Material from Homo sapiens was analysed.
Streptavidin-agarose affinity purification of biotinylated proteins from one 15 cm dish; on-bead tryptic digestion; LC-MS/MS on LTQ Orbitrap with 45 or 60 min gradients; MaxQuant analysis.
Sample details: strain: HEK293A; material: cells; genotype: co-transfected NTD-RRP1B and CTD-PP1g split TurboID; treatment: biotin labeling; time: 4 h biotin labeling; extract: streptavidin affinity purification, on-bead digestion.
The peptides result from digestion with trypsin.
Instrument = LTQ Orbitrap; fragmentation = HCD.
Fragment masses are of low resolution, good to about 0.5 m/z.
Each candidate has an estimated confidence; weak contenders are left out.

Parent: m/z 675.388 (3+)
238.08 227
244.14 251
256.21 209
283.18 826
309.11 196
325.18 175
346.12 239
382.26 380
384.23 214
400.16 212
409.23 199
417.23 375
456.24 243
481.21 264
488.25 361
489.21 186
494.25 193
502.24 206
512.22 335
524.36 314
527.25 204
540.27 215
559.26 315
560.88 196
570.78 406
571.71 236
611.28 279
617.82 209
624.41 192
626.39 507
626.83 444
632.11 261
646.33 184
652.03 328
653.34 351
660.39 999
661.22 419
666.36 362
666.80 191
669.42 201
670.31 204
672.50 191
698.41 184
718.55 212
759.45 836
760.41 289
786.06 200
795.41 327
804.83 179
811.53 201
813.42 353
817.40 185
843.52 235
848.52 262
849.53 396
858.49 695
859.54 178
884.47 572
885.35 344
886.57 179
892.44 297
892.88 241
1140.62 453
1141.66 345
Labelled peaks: 346.12 y(3); 417.23 y(4); 488.25 y(5); 559.26 y(6); 660.39 y(7); 759.45 y(8); 858.49 y(9); 1140.62 y(12); 570.78 y(12)++; 849.53 y(18)++; 652.03 y(21)+++; 256.21 b(3); 512.22 b(6); 813.42 b(9); 884.47 b(10); 626.83 b(21)+++; 400.16 y(4)-NH3; 238.08 b(3)-H2O; 309.11 b(4)-H2O; 494.25 b(6)-H2O; 624.41 b(14)-H2O++; 698.41 a(8); 795.41 b(9)-H2O or b(18)-H2O++; 669.42 p-H2O+++; 661.22 y(7) 13C; 760.41 y(8) 13C; 859.54 y(9) 13C; 885.35 b(10) 13C; 1141.66 y(12) 13C
Likeliest peptide: APSAKGTISAPGKVVTAAAQAK
Confidence: 0.99
Other candidates: none in contention
Mods: none; Chemical formula: C88H154N26O28; Calculated mass: 2023.1426 Da; Share of listed intensity explained: 54%; Backbone bonds with an ion: 14 of 21; Residues whose order the peaks leave open: P2-S3, K5-G6, T7-S9, P11-K13, Q20-A21